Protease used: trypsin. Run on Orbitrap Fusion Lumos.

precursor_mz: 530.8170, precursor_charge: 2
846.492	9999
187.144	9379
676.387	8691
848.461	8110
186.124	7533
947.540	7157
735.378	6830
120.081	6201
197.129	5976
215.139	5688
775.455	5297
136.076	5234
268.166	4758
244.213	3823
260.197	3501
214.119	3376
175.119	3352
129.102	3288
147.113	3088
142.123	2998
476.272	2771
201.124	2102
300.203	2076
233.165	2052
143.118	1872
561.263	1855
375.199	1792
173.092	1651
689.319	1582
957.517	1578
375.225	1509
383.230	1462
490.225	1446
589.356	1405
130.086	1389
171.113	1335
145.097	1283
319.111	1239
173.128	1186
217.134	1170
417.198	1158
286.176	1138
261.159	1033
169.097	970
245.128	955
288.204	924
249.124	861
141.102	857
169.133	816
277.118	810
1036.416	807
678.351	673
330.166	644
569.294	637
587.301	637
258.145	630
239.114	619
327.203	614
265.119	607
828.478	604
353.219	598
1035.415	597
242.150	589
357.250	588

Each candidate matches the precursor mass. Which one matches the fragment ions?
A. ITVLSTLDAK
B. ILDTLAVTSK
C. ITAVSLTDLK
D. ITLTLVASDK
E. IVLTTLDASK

Result: C, ITAVSLTDLK. Matched ions (b and y): 4 for A, 2 for B, 11 for C, 4 for D and 4 for E.

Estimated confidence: 0.99
Assigned peaks: y1-H2O 129.102, y1-NH3 130.086, AV-CO internal 143.118, TA-CO internal 145.097, y1 147.113, AV internal 171.113, TA internal 173.092, SL-CO internal 173.128, a2 187.144, b2-H2O 197.129, SL internal 201.124, b2 215.139, AVS internal 258.145, y2 260.197, b3-H2O 268.166, b3 286.176, LTD internal 330.166, y3 375.225, SLTD internal 417.198, y4 476.272, y5 589.356, y6 676.387, y7 775.455, y8-H2O 828.478, y8 846.492, y9 947.540